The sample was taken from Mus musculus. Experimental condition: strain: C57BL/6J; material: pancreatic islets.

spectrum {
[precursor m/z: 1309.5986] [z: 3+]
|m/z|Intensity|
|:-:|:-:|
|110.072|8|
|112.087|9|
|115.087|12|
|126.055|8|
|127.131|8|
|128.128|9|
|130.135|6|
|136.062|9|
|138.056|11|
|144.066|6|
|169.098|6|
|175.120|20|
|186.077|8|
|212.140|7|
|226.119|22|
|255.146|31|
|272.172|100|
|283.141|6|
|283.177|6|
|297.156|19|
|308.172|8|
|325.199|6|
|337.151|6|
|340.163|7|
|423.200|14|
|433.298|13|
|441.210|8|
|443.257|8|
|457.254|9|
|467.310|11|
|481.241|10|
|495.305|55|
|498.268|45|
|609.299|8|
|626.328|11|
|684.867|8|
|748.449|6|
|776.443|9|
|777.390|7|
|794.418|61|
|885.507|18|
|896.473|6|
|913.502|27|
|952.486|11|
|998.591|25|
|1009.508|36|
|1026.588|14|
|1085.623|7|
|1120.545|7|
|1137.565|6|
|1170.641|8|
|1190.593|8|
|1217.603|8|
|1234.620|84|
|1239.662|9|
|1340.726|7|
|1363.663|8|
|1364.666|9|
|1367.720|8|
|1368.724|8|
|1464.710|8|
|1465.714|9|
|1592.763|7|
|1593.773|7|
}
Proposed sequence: unknown
Neutral mass: 3925.774 Da